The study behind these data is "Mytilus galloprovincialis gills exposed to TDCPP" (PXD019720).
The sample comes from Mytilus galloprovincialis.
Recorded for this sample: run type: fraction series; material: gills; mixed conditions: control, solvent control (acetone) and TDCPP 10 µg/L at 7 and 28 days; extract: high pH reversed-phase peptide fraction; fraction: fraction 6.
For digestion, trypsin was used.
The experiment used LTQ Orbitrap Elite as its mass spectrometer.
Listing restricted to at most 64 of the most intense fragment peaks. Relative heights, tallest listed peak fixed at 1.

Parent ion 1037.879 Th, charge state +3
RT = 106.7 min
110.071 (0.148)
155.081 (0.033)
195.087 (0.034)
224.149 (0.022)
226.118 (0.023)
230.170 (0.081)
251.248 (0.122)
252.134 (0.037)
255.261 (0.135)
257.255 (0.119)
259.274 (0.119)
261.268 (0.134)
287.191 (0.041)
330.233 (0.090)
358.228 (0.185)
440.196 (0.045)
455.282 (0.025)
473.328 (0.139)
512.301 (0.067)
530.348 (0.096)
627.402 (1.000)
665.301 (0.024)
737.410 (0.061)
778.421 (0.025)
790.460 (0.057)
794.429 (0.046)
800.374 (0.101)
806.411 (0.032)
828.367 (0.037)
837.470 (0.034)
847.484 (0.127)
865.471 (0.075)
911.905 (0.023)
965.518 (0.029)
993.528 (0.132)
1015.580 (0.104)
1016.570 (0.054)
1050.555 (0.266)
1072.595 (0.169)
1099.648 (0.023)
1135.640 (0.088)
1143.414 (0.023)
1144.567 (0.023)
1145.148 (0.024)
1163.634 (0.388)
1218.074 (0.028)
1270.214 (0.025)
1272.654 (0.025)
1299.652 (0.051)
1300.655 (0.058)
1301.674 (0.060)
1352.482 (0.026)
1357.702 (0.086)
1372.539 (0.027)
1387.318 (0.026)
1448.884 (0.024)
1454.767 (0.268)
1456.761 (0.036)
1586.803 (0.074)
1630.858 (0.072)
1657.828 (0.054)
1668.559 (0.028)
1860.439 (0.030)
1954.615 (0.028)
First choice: [TMT6plex]-GAPGPQGAQGLHGATGAPGPMGPAGYPGPK[TMT6plex]
Assignment confidence: secure, 99%
Modifications: a TMT 6/10/11-plex tag on the N-terminus and a TMT 6/10/11-plex tag on K30; Formula: C132[13C]8H217N37[15N]2O39S; Calculated mass: 3110.6126 Da; Share of listed intensity explained: 72%; Bonds covered: 20 of 29; From protein: Uncharacterized protein (MGAL_10B003274, A0A8B6EZW5); Location: 216-245; Species: Mytilus galloprovincialis; Measured neutral mass: 3110.615 Da; Order not shown by the fragments: P5-Q6, H12-G13, A14-G16, P18-M21, P23-A24, P29-K30
Assignments: 110.071 -> imm(H) | 155.081 -> int PG | 195.087 -> int HG | 226.118 -> int PQ | 230.170 -> cleaved tag | 252.134 -> int PGP | 287.191 -> b1 | 330.233 -> a2 | 358.228 -> b2 | 440.196 -> int PGPMG | 455.282 -> b3 | 473.328 -> y2 | 512.301 -> b4 | 530.348 -> y3 | 627.402 -> y4 | 737.410 -> b6 | 790.460 -> y5 | 794.429 -> b7 | 837.470 -> a8 | 847.484 -> y6 | 865.471 -> b8 | 993.528 -> b9 | 1015.580 -> y8 | 1050.555 -> b10 | 1072.595 -> y9 | 1135.640 -> a11 | 1163.634 -> b11 | 1300.655 -> y26^2 | 1357.702 -> b13 | 1454.767 -> y13 | 1586.803 -> b16